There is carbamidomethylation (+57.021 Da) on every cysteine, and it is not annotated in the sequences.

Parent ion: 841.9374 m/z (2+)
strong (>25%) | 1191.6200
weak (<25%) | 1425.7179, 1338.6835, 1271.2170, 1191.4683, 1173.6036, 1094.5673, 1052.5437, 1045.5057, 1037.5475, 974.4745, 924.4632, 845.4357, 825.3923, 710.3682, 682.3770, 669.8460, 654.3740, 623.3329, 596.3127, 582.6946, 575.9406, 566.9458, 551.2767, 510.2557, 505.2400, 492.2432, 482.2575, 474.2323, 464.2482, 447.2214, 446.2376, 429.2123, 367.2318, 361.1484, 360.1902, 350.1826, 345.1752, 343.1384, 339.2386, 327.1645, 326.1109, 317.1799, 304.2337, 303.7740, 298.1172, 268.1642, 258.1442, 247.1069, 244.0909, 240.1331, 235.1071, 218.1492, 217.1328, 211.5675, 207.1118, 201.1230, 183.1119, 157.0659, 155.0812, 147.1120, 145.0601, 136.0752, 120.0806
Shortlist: {"SGLSFPGLVDSIYEAK": 0.99}
Modifications: none | Chemical formula: C77H119N17O25 | Calculated mass: 1681.8563 Da | Mass error: +2.3 ppm | Bond coverage: 13 of 15 | Source protein: Aminopeptidase NAALADL1 (LOC116299362, A0A6P8I5P1) | Position in protein: 712-727 | Measured neutral mass: 1681.860 Da | Termini: one end was not made by the enzyme
Peak identities: 147.1120 -> y1+ | 218.1492 -> y2+ | 510.2557 -> y4+ | 623.3329 -> y5+ | 710.3682 -> y6+ | 825.3923 -> y7+ | 924.4632 -> y8+ | 1037.5475 -> y9+ | 1094.5673 -> y10+ | 1191.6200 -> y11+ | 596.3127 -> y11++ | 1338.6835 -> y12+ | 669.8460 -> y12++ | 1425.7179 -> y13+ | 145.0601 -> b2+ | 258.1442 -> b3+ | 345.1752 -> b4+ | 492.2432 -> b5+ | 1173.6036 -> b12+ | 201.1230 -> y2-NH3+ | 240.1331 -> b3-H2O+ | 327.1645 -> b4-H2O+ | 474.2323 -> b5-H2O+ | 317.1799 -> a4+ | 464.2482 -> a5+ | 155.0812 -> int. PG | 207.1118 -> int. SF-CO | 235.1071 -> int. SF | 268.1642 -> int. PGL | 367.2318 -> int. PGLV | 482.2575 -> int. PGLVD | 120.0806 -> imm F | 136.0752 -> imm Y

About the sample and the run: Sample organism: Actinia fragacea. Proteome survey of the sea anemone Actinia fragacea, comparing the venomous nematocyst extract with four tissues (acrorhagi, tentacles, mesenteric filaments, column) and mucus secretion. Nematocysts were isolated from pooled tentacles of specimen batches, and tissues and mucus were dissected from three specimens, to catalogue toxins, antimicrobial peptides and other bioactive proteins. Experimental condition: extract: SDT buffer protein extract, trypsin digest. Proteolytic enzyme: trypsin. The peptides were measured on Q Exactive HF.